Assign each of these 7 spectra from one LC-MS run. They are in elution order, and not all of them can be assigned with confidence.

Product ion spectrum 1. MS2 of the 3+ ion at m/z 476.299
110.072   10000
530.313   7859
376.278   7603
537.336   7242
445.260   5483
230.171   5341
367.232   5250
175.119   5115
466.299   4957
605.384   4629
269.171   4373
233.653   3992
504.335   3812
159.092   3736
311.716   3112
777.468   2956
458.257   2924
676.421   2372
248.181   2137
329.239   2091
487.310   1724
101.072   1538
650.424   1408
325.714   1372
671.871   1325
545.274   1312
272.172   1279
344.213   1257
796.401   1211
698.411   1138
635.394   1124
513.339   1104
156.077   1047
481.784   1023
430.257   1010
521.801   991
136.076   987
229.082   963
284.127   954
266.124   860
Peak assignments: 101.072: imm(Q) | 110.072: imm(H) | 230.171: intact tag | 233.653: b2++ | 269.171: b3++ | 325.714: b4++ | 329.239: b1+ | 367.232: b5-H2O++ | 376.278: y1+ | 466.299: b2+ | 487.310: y2-NH3+ | 504.335: y2+ | 537.336: b3+ | 605.384: y3+ | 650.424: b4+ | 676.421: y4+ | 777.468: y5+
Sequence: (+229.16)-VHAITATQK(+229.16) (almost certain, 99%)
PTMs: a TMT 6/10/11-plex tag on the N-terminus and a TMT 6/10/11-plex tag on K9
Molecular formula: C58[13C]8H113N15[15N]2O17
Theoretical neutral mass: 1425.8709 Da
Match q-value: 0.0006
Observed mass: 1425.875 Da

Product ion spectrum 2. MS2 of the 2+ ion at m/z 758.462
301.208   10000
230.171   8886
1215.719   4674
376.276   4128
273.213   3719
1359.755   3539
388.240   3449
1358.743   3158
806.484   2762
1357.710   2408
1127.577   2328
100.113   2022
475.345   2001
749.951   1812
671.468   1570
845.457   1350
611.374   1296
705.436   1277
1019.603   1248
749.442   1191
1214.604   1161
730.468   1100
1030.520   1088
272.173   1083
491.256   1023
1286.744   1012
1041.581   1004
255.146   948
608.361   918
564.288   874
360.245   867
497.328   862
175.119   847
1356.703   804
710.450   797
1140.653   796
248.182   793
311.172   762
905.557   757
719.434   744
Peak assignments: 230.171: intact tag | 273.213: a1+ | 301.208: b1+ | 311.172: PVN internal | 376.276: y1+ | 475.345: y2+ | 497.328: b3+ | 608.361: y9++ | 611.374: b4+ | 705.436: y4+ | 749.951: precursor-NH3++ | 806.484: y5+ | 905.557: y6+ | 1019.603: y7+ | 1041.581: b8+ | 1140.653: b9+ | 1215.719: y9+
Sequence: (+229.16)-APVNVTTEVK(+229.16) (almost certain, 99%)
PTMs: a TMT 6/10/11-plex tag on the N-terminus and a TMT 6/10/11-plex tag on K10
Molecular formula: C62[13C]8H120N14[15N]2O20
Theoretical neutral mass: 1514.9074 Da
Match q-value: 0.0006
Observed mass: 1514.909 Da

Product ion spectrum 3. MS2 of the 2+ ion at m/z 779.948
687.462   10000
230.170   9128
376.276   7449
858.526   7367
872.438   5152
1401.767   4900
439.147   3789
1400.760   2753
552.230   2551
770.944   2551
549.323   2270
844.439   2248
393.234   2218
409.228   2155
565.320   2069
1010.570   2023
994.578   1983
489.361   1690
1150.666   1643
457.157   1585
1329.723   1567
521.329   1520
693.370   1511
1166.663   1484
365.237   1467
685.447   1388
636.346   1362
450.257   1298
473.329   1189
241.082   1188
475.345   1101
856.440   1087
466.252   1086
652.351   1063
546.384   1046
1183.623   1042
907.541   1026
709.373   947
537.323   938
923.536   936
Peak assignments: no assignments
Sequence: not identified
Observed mass: 1557.881 Da

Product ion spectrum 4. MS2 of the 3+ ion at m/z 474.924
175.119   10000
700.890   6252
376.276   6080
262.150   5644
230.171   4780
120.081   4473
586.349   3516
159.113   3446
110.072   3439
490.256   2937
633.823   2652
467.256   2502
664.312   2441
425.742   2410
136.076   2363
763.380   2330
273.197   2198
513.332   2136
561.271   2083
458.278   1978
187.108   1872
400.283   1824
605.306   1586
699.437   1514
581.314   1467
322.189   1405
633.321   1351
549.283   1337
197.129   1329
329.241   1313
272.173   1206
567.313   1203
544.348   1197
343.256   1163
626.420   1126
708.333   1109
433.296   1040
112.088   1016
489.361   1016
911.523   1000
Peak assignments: 112.088: imm(R-NH3) | 175.119: y1+ | 230.171: intact tag | 262.150: y2+ | 329.241: b1+ | 400.283: b2+ | 490.256: y4+ | 586.349: b3+ | 699.437: b4+
Sequence: (+229.16)-VAWIPDVESR and a sodium ion in place of a proton (+21.982 Da), position not fixed by the fragments (highly likely, 90%)
Protein's organism: Rattus norvegicus
Observed mass: 1421.750 Da

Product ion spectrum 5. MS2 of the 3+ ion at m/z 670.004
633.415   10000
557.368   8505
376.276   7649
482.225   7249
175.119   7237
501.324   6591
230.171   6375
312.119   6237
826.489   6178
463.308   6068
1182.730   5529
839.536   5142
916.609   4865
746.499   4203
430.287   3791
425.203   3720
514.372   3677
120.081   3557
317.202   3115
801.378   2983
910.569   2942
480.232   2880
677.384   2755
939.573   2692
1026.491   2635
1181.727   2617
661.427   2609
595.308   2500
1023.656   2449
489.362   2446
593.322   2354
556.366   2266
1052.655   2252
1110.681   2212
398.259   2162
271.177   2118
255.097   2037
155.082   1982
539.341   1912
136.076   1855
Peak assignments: 120.081: imm(F) | 175.119: y1+ | 230.171: intact tag | 480.232: b2+ | 593.322: b3+ | 801.378: y7+ | 1026.491: y10+
Sequence: (+229.16)-C(+47.98)VIFEIPGAPDDEAVR (about even, 40%)
Observed mass: 2006.990 Da

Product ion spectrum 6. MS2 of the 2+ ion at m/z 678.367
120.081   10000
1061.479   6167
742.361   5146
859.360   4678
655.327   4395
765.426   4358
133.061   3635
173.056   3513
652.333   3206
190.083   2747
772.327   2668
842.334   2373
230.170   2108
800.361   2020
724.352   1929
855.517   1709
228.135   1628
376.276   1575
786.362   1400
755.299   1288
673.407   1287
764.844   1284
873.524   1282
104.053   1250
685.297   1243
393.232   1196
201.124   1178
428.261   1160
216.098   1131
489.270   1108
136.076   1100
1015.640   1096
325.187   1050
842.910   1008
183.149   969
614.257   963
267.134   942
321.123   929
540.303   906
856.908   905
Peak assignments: 120.081: imm(F) | 136.076: imm(Y) | 230.170: intact tag | 267.134: y2+ | 325.187: PLN internal | 489.270: b2+ | 652.333: b3+ | 765.426: b4+
Sequence: (+229.16)-VC(+57.02)YLPLNTF (about even, 45%)
Observed mass: 1354.719 Da

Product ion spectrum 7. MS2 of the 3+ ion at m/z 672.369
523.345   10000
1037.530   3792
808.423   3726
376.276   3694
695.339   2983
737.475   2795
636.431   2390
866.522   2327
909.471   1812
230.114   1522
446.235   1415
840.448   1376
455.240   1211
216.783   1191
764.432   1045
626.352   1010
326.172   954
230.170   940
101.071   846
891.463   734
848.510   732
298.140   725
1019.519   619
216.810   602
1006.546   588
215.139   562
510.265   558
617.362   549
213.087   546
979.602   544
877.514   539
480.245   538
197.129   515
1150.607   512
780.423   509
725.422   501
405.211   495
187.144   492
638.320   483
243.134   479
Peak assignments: 230.170: intact tag | 405.211: y3+ | 617.362: y5+ | 626.352: b4+ | 725.422: b5+ | 764.432: y6+ | 840.448: b6+ | 877.514: y7+
Sequence: (+229.16)-MPPAVDPAELFVLTER at M+1 (highly likely, 90%)
PTMs: a TMT 6/10/11-plex tag on the N-terminus
Molecular formula: C89[13C]4H149N20[15N]O26S
Theoretical neutral mass: 2013.0808 Da
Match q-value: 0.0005
Observed mass: 2014.085 Da (M+1 peak)

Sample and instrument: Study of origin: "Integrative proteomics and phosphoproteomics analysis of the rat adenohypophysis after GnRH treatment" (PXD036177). Species: Rattus norvegicus. Sample conditions: material: adenohypophysis; multiplexed conditions: negative control and GnRH (gonadorelin) treated. The digestion used trypsin. Instrument: Q Exactive HF; fragmentation: HCD.